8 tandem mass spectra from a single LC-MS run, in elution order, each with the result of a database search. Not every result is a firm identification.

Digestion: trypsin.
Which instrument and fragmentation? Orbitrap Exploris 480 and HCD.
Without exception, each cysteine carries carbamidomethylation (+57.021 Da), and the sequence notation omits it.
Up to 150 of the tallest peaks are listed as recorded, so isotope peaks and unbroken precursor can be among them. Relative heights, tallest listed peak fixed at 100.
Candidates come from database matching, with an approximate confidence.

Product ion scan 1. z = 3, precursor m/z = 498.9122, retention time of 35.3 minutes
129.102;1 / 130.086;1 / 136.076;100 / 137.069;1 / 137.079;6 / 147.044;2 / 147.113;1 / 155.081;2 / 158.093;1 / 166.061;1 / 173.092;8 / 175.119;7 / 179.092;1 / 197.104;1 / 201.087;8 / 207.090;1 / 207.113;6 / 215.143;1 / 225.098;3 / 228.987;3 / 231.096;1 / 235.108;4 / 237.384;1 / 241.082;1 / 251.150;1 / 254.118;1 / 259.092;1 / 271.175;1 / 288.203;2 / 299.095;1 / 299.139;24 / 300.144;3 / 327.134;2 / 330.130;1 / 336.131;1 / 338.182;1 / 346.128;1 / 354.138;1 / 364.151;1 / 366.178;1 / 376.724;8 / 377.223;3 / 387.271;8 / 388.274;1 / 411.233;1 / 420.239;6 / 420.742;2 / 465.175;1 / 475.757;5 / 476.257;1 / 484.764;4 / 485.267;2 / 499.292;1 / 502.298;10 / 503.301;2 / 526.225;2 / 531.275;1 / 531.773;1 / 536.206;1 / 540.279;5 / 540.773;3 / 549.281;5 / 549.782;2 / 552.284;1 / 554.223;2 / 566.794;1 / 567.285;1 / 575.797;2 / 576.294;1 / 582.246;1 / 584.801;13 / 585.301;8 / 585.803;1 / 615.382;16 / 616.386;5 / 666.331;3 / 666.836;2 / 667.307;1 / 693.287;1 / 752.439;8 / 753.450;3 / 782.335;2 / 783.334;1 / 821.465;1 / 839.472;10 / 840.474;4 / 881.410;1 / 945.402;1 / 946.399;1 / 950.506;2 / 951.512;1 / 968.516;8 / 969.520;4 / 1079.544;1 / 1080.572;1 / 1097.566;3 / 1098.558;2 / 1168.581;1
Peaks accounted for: no ion series assigned
Assignment: no reliable match

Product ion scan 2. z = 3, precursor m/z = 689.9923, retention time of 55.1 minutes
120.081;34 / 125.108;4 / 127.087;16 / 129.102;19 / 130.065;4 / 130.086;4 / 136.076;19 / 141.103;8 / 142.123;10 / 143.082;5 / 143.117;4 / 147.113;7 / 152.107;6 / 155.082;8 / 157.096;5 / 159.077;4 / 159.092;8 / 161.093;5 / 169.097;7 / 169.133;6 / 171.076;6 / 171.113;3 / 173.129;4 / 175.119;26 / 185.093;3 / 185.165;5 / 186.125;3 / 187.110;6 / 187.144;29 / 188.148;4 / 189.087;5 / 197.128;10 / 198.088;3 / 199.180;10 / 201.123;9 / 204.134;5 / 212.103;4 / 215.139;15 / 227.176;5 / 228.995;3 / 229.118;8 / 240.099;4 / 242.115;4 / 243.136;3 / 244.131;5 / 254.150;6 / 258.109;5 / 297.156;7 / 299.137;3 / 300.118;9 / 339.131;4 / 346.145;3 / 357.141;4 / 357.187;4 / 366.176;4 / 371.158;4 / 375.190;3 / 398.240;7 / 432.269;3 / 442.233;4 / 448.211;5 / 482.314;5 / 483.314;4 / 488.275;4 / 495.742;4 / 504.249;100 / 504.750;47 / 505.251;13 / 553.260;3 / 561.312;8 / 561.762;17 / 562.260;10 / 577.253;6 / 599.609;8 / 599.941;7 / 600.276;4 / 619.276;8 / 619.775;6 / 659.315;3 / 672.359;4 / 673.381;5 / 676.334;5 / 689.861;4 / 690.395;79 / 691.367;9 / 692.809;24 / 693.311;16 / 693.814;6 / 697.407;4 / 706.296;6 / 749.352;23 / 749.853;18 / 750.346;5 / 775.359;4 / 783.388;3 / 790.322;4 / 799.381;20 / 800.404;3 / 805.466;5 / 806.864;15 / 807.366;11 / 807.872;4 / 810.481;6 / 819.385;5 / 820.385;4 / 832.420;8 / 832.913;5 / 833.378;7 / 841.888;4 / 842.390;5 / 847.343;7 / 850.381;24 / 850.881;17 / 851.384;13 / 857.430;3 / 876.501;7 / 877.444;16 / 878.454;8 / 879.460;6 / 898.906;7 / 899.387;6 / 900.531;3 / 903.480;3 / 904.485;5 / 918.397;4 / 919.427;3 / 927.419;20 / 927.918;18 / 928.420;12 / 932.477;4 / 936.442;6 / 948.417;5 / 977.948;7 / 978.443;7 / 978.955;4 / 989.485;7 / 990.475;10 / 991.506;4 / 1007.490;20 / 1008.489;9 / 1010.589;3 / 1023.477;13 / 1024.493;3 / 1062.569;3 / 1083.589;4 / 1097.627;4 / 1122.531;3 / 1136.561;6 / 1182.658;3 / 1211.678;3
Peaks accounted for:
120.081: Imm-F
127.087: int GP-CO
155.082: int GP
157.096: int PS-CO
159.077: int TG
175.119: y1
185.093: int PS
187.144: a2
188.148: a2 M+1
197.128: b2-H2O
201.123: int DL-CO
215.139: b2
229.118: int DL
242.115: int GPS
254.150: b3-H2O
300.118: int PSD
357.141: int GPSD
432.269: y3
504.249: y8^2+
504.750: y8^2+ M+1
505.251: y8^2+ M+2
553.260: b6-H2O
561.312: y4
561.762: y9^2+
562.260: y9^2+ M+1
599.609: y15^3+
599.941: y15^3+ M+1
600.276: y15^3+ M+2
619.276: y10^2+
619.775: y10^2+ M+1
659.315: y5-NH3
676.334: y5
692.809: y11^2+
693.311: y11^2+ M+1
693.814: y11^2+ M+2
749.352: y12^2+
749.853: y12^2+ M+1
806.864: y13^2+
807.366: y13^2+ M+1
807.872: y13^2+ M+2
850.381: y14^2+
850.881: y14^2+ M+1
851.384: y14^2+ M+2
898.906: y15^2+
927.419: y16^2+
927.918: y16^2+ M+1
928.420: y16^2+ M+2
977.948: y17^2+
978.443: y17^2+ M+1
989.485: y8-H2O
1007.490: y8
1008.489: y8 M+1
Assignment: LTGPSDLFDDP(ox)AFDETRR
Match confidence: fair, 70%
Next best: -

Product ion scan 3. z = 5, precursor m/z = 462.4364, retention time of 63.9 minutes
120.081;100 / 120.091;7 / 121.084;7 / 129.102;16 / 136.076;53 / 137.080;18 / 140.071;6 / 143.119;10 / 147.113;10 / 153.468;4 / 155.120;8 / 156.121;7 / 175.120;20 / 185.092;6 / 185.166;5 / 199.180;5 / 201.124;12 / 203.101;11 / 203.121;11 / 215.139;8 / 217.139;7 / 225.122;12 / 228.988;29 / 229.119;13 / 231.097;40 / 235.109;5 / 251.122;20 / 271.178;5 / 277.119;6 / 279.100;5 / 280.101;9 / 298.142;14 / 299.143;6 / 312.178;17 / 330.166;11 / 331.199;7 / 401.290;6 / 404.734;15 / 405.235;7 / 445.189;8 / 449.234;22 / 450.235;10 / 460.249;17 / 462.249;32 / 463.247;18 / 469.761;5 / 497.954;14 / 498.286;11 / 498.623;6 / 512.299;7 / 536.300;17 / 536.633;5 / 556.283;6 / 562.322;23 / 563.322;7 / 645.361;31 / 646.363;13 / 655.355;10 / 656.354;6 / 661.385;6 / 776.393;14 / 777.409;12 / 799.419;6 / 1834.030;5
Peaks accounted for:
120.081: Imm-F
121.084: Imm-F M+1
175.120: y1
201.124: int EV-CO
203.101: a2
225.122: y3^2+
229.119: int EV
231.097: b2
271.178: int K(me)Q
312.178: y2
330.166: b3
331.199: y5^2+
404.734: y6^2+
405.235: y6^2+ M+1
445.189: b4
449.234: y3
450.235: y3 M+1
562.322: y4
563.322: y4 M+1
661.385: y5
Assignment: TEVDEEEAK(me)QALE(me)FVLHHR
Match confidence: speculative, 10%
Next best: TEVDE(me)EEAK(me)QALEFVLHHR, speculative, 10%; TEVDEE(me)EAK(me)QALEFVLHHR, speculative, 10%; TEVDEEE(me)AK(me)QALEFVLHHR, speculative, 10%
Positional isomers that this scan does not fully resolve.

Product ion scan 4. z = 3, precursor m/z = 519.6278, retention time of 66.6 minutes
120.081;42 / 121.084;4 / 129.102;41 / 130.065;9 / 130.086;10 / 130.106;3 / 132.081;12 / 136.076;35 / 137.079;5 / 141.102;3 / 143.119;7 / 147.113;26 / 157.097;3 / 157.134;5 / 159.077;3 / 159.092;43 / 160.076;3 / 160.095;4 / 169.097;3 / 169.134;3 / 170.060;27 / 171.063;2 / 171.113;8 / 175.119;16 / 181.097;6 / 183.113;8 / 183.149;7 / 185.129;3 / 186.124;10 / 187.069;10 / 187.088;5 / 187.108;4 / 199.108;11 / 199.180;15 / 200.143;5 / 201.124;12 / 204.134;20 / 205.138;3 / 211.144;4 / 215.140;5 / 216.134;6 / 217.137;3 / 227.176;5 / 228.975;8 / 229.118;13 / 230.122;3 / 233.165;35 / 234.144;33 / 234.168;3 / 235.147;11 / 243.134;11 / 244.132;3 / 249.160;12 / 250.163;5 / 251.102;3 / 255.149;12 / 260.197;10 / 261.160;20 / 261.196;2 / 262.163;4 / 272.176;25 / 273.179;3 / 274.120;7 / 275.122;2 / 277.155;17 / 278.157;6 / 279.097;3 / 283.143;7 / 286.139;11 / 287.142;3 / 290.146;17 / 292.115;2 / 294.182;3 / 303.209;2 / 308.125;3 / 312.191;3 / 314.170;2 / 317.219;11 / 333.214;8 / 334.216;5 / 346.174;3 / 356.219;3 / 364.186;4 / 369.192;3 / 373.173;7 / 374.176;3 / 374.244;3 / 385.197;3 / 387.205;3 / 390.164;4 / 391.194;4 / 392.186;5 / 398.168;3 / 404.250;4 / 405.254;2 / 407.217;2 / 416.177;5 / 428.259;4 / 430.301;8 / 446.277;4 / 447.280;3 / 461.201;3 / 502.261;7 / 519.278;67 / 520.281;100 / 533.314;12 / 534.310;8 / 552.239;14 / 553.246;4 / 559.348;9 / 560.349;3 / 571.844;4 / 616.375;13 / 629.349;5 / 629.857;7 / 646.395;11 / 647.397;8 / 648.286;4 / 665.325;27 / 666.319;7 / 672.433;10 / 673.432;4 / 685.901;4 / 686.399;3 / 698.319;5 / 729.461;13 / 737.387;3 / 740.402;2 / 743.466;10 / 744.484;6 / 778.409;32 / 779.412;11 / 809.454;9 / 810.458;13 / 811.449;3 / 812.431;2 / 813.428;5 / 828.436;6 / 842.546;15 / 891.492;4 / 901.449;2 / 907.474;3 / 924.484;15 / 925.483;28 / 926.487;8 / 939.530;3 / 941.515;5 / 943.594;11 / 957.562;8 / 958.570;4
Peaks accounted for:
129.102: y1-H2O
130.086: y1-NH3
130.106: y1-H2O M+1
147.113: y1
159.092: Imm-W
160.095: Imm-W M+1
186.124: y2-H2O
187.108: y2-NH3
204.134: y2
205.138: y2 M+1
272.176: a2
273.179: a2 M+1
286.139: int IN(deam)G
287.142: int IN(deam)G M+1
314.170: int ALE
317.219: y3
356.219: int LEL
387.205: a3
398.168: b3-NH3
416.177: int N(deam)GKD
430.301: y4
559.348: y5
560.349: y5 M+1
571.844: y11^2+
629.349: y12^2+
629.857: y12^2+ M+1
672.433: y6
673.432: y6 M+1
685.901: y13^2+
686.399: y13^2+ M+1
698.319: b6-NH3
743.466: y7
842.546: y8
957.562: y9
958.570: y9 M+1
Assignment: WIN(deam)GKDVALELLGK
Match confidence: firm, 99%
Next best: -
Modifications: deamidation on N3 | Chemical formula: C72H117N17O21 | Precursor mass error: +0.4 ppm | Intensity explained: 23% | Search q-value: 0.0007 | Order taken from the database: G4-K5

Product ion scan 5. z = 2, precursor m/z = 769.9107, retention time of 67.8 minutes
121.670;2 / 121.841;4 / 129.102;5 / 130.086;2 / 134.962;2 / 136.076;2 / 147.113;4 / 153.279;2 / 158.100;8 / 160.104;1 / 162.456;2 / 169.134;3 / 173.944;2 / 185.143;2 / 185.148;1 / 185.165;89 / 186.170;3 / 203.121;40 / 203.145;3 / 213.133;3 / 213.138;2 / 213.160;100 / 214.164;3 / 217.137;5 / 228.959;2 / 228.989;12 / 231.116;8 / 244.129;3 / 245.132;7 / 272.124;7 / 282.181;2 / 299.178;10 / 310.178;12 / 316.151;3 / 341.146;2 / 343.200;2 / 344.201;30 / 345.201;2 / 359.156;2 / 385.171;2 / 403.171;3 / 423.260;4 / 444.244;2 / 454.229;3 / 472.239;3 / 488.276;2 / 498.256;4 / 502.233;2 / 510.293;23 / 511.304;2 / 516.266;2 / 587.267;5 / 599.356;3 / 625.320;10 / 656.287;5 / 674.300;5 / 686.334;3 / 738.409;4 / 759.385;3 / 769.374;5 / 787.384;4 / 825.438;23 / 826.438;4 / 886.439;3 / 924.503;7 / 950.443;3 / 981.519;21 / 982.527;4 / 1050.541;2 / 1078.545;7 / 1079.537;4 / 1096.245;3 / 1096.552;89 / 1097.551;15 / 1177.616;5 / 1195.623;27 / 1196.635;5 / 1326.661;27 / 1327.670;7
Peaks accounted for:
129.102: y1-H2O
130.086: y1-NH3
136.076: Imm-Y
147.113: y1
185.165: a2
186.170: a2 M+1
203.121: int MV-CO
213.160: b2
214.164: b2 M+1
217.137: int IM-CO
231.116: int MV
244.129: int GVS
245.132: int IM
272.124: int VN(deam)G
310.178: y2
316.151: int SLD
344.201: b3
345.201: b3 M+1
359.156: int N(deam)GVS
423.260: y3
510.293: y4
625.320: y5
738.409: y6
825.438: y7
826.438: y7 M+1
924.503: y8
981.519: y9
982.527: y9 M+1
1078.545: y10-H2O
1096.552: y10
1097.551: y10 M+1
1177.616: y11-H2O
1195.623: y11
1196.635: y11 M+1
1326.661: y12
1327.670: y12 M+1
Assignment: VIMVN(deam)GVSLDSLYK
Match confidence: firm, 99%
Next best: -
Modifications: deamidation on N5 | Chemical formula: C69H115N15O22S | Precursor mass error: +0.4 ppm | Intensity explained: 81% | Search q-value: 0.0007 | Order taken from the database: V1-I2

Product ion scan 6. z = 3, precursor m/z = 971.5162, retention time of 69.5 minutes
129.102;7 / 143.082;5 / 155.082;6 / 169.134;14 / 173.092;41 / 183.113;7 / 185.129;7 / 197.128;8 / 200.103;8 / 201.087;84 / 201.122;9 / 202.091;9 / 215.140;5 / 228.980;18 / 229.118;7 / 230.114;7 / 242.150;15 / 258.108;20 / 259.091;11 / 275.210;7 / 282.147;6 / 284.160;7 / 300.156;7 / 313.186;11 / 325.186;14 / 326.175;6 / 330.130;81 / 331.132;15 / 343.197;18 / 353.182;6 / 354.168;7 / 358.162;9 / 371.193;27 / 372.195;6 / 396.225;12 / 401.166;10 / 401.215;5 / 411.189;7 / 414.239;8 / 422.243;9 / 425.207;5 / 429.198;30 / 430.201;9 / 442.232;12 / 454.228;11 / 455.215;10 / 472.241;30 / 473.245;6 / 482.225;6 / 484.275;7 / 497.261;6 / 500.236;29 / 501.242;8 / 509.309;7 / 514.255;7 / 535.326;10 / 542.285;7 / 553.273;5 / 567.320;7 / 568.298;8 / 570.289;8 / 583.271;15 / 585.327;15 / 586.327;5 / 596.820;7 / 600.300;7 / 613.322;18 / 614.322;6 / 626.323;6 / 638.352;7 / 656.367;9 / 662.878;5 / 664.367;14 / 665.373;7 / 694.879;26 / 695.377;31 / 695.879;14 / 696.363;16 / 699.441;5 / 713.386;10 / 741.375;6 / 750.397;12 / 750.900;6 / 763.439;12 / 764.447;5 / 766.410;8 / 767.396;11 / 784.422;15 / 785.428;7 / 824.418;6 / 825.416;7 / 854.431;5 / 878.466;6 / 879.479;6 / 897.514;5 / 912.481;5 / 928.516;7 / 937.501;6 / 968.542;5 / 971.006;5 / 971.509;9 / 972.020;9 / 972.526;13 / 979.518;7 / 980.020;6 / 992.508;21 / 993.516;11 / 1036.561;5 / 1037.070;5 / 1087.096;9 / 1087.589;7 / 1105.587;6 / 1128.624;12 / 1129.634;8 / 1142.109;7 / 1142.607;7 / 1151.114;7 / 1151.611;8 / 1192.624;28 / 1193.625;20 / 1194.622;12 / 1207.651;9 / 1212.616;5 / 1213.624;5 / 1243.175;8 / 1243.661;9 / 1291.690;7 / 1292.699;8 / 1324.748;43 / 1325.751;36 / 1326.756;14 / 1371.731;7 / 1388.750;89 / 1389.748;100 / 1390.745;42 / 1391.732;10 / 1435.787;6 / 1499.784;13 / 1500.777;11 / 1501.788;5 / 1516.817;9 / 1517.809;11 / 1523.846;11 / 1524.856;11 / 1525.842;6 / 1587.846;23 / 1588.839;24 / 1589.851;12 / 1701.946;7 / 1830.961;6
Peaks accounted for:
129.102: y1-H2O
173.092: a2
201.087: b2
202.091: b2 M+1
275.210: y2
282.147: int EVA-H2O
300.156: int EVA
313.186: int ALQ
325.186: int LQT-H2O
330.130: b3
331.132: b3 M+1
343.197: int LQT
353.182: int IQE-H2O
358.162: int EEV
371.193: int IQE
372.195: int IQE M+1
411.189: b4-H2O
429.198: b4
430.201: b4 M+1
442.232: int QEIA
472.241: a5
473.245: int VELM
482.225: b5-H2O
484.275: int IQEI
500.236: b5
501.242: b5 M+1
585.327: a6
586.327: a6 M+1
613.322: b6
614.322: b6 M+1
713.386: a7
741.375: b7
824.418: b8-H2O
825.416: b8-H2O M+1
937.501: b9-H2O
1212.616: b11
1213.624: b11 M+1
1291.690: y23^2+
Assignment: AEEVALQTIQEIAQPISIN(deam)DVELMKK with an M+1 precursor
Match confidence: fair, 65%
Next best: AEEVALQTIQEIAQ(deam)PISINDVELMKK with an M+1 precursor, speculative, 15%; AEEVALQTIQ(deam)EIAQPISINDVELMKK with an M+1 precursor, speculative, 10%

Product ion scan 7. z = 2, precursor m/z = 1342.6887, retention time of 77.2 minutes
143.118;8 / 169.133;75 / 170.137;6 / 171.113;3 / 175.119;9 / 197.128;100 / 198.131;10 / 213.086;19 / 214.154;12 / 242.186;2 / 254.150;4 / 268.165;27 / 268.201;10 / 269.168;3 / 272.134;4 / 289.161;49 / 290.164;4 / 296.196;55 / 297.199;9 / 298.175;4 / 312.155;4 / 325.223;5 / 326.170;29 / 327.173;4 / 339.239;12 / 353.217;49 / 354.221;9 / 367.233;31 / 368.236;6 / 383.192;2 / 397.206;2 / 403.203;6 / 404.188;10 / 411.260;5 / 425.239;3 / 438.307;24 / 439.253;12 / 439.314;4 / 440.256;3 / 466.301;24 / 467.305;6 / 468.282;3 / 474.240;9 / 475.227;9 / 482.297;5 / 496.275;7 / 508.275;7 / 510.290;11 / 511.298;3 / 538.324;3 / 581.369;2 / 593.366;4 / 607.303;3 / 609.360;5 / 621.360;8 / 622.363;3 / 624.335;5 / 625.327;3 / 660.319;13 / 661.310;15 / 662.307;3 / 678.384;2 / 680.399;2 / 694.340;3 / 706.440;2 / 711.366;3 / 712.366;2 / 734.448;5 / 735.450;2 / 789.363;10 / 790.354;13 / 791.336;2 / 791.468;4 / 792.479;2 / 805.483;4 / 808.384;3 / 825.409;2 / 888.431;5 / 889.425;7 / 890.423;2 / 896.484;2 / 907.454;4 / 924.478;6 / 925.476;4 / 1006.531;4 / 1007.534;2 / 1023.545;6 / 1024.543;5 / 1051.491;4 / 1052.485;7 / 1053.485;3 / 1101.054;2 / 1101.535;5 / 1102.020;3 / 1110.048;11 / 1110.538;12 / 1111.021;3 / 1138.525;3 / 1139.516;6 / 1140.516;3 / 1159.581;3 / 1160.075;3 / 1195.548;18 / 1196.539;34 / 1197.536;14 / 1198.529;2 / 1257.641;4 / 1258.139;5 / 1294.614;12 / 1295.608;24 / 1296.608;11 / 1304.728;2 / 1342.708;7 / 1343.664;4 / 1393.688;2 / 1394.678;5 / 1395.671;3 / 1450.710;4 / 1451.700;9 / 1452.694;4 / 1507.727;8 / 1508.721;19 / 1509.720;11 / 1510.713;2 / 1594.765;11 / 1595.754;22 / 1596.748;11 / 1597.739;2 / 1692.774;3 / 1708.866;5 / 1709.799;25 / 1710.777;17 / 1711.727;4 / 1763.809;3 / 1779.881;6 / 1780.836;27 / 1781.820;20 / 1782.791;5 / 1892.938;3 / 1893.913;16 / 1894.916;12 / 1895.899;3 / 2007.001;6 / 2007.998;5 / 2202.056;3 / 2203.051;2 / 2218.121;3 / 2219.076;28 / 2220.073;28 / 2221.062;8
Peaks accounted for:
143.118: a2
169.133: int PV-CO
170.137: int PV-CO M+1
171.113: b2
175.119: y1
197.128: int PV
198.131: int PV M+1
213.086: int PD
268.165: b3
269.168: b3 M+1
272.134: y2-NH3
289.161: y2
290.164: y2 M+1
296.196: int PVV
297.199: int PVV M+1
312.155: int VPD
326.170: int PDI
327.173: int PDI M+1
339.239: a4
367.233: b4
368.236: b4 M+1
404.188: y3
425.239: int VPDI
438.307: a5
439.314: a5 M+1
466.301: b5
467.305: b5 M+1
475.227: y4
508.275: int PVVPD
621.360: int PVVPDI
622.363: int PVVPDI M+1
624.335: int PDILAN
661.310: y5
662.307: y5 M+1
678.384: b7
789.363: y15-H2O^2+
790.354: y6
791.468: b8
889.425: y7
890.423: y7 M+1
1052.485: y8
1053.485: y8 M+1
1101.054: y21-H2O^2+
1101.535: y21-NH3^2+
1110.048: y21^2+
1139.516: y9
1140.516: y9 M+1
1159.581: y22^2+
1160.075: y22^2+ M+1
1196.539: y10
1197.536: y10 M+1
1198.529: y10 M+2
1257.641: y24^2+
1258.139: y24^2+ M+1
1295.608: y11
1296.608: y11 M+1
1394.678: y12
1395.671: y12 M+1
1451.700: y13
1452.694: y13 M+1
1508.721: y14
1509.720: y14 M+1
1510.713: y14 M+2
1595.754: y15
1596.748: y15 M+1
1597.739: y15 M+2
1692.774: y16-NH3
1709.799: y16
1763.809: y17-NH3
1780.836: y17
1893.913: y18
1894.916: y18 M+1
2007.001: y19
2007.998: y19 M+1
2202.056: y21-NH3
2203.051: y21-NH3 M+1
2219.076: y21
2220.073: y21 M+1
2221.062: y21 M+2
Assignment: GIPVVPDILANSGGVVGSYVEWAN(deam)NR
Match confidence: firm, 98%
Next best: -
Modifications: deamidation on N24 | Chemical formula: C120H186N32O38 | Precursor mass error: +0.8 ppm | Intensity explained: 70% | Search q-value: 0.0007 | Order taken from the database: G1-I2, P6-D7

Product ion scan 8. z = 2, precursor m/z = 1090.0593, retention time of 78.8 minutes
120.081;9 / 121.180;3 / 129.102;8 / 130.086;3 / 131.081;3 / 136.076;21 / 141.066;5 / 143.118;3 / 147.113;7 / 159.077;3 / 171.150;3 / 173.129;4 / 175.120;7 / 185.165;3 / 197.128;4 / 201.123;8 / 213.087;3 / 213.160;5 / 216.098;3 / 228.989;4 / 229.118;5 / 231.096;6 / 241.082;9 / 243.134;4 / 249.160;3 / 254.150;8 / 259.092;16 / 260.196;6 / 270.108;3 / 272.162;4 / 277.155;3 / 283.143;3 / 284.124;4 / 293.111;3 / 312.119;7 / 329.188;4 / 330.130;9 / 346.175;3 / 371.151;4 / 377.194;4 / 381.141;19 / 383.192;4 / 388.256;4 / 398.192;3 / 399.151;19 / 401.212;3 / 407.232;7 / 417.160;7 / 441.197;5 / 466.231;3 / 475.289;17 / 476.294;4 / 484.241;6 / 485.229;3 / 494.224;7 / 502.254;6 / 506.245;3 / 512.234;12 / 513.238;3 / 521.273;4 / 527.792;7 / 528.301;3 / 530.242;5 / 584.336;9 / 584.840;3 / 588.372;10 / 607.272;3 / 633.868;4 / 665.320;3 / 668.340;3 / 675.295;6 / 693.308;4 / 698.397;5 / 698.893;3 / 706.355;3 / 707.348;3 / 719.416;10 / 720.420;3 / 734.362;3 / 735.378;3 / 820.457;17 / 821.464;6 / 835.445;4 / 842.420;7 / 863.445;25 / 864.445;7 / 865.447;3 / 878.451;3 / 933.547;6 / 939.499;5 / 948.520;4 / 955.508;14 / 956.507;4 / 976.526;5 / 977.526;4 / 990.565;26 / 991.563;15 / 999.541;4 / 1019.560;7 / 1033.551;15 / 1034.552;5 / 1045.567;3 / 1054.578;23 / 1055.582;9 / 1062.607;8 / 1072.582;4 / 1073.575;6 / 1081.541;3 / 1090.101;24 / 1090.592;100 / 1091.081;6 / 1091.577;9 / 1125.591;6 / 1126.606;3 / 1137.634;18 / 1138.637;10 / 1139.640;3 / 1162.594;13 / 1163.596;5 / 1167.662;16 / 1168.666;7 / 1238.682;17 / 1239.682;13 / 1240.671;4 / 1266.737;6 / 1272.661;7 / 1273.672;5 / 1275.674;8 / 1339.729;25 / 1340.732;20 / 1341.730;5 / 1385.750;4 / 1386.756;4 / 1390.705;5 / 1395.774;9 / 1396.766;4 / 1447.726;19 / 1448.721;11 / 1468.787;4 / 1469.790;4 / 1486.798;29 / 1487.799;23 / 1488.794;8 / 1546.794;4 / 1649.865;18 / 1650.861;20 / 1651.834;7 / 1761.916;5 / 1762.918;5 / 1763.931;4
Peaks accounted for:
120.081: Imm-F
129.102: y1-H2O
130.086: y1-NH3
136.076: Imm-Y
147.113: y1
171.150: a2
407.232: y3
521.273: y4
668.340: y5
939.499: y8
1081.541: parent-NH3^2+
1125.591: y10
1272.661: y11
1273.672: y11 M+1
1385.750: y12
1386.756: y12 M+1
Assignment: VVN(deam)GYM(ox)LLFSVGTLFNPYK
Match confidence: fair, 65%
Next best: -